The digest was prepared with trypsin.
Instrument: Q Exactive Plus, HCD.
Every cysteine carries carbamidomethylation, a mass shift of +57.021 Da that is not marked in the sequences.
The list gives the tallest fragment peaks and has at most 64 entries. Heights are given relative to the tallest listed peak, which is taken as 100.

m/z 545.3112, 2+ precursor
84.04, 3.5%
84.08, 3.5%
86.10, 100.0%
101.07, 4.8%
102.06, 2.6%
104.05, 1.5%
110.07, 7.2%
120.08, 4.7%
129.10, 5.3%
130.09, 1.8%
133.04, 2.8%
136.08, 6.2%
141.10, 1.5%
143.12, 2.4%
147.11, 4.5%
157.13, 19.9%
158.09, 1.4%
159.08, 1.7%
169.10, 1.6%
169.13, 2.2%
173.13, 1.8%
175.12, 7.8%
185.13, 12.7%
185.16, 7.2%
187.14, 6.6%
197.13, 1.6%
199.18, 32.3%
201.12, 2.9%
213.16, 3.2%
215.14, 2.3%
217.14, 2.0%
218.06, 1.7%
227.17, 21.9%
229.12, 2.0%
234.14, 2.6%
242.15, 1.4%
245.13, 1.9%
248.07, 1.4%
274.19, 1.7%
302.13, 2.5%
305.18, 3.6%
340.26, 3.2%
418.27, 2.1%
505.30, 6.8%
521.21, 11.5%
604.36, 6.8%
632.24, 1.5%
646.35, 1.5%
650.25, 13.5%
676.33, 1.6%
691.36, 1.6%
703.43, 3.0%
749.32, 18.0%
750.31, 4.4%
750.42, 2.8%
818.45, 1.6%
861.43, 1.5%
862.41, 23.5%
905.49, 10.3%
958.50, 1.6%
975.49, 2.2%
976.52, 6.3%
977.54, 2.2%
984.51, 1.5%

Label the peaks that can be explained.
y1 147.11 | y2 234.14 | y3 305.18 | y4 418.27 | y5 505.30 | y6 604.36 | y7 703.43 | y8 818.45 | y9 905.49 | y10 976.52 | b2 185.13 | y1-H2O 129.10 | y1-NH3 130.09 | a2 157.13 | internal AS 159.08 | internal SL-CO 173.13 | internal SL 201.12 | internal SDV 302.13 | imm(K-NH3) 84.08 | imm(L/I) 86.10

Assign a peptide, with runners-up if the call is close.
IASDVVSLASK, near certain

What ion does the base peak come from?
The m/z 86.10 peak is imm(L/I), meaning the immonium ion of leucine or isoleucine.

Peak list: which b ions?
b2.

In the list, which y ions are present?
y1, y2, y3, y4, y5, y6, y7, y8, y9 and y10.